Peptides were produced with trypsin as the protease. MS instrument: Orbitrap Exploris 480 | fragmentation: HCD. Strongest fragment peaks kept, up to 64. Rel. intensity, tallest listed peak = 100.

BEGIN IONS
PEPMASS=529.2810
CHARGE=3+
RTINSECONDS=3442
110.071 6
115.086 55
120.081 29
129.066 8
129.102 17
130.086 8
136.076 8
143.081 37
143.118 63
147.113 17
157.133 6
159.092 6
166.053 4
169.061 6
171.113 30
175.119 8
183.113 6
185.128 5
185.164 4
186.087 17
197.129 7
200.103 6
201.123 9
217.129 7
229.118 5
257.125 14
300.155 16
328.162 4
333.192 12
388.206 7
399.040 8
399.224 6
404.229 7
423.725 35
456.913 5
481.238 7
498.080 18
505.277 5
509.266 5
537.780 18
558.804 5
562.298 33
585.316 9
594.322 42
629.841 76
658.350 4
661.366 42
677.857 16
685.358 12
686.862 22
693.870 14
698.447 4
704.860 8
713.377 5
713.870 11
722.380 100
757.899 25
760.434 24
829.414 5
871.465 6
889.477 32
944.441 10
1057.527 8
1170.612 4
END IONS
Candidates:
* AAGQALLDSLRREDA: confident, 99%
Modifications: none; Chemical formula: C65H112N22O24; Precursor mass error: -0.5 ppm; Cleavages seen: 8 of 14; Precursor neutral mass: 1584.821 Da; Residues whose order the peaks leave open: S9-A15
Peak assignments:
722.38,y13++
629.84,y11++
115.09,a2
594.32,y10++
143.08,b2
423.73,y7++
757.90,y14++
537.78,y9++
186.09,int(GQ)
693.87,y12++
257.13,int(AGQ)
685.36,y12-NH3++
713.87,y13-NH3++
944.44,y8-NH3
201.12,int(SL)
585.32,y10-H2O++
1057.53,y9-NH3
129.07,int(AG)
481.24,y8++
157.13,int(AL-CO)
200.10,b3
183.11,int(SL-H2O)
185.13,int(AL)
229.12,int(LD)
713.38,y13-H2O++
829.41,y7-NH3
328.16,b4
1170.61,y10-NH3